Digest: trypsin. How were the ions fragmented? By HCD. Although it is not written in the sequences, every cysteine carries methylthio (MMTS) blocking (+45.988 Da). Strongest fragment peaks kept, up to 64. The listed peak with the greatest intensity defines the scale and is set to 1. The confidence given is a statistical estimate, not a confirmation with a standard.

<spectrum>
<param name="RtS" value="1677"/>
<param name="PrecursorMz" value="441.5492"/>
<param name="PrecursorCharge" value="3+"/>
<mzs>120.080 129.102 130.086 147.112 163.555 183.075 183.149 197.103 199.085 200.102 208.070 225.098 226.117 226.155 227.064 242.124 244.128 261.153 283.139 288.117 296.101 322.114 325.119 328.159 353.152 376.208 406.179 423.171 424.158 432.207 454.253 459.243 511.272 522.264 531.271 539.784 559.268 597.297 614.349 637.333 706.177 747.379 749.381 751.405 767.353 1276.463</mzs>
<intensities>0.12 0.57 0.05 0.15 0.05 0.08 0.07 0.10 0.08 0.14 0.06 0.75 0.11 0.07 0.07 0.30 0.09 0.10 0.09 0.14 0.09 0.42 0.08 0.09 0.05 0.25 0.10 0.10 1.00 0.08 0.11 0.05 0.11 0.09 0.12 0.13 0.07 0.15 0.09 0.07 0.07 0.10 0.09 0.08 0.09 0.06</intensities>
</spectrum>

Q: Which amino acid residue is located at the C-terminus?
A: Aspartate (D).

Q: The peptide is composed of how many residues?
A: Length: 13 residues.

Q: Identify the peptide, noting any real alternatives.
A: EDGNGVHVVKPGD [0.99]

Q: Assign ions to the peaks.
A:
mz,ion
227.064,b2-H2O
288.117,y3
376.208,y7++
454.253,y9++
511.272,y10++
531.271,y11-NH3++
539.784,y11++
597.297,y12++
614.349,y6
751.405,y7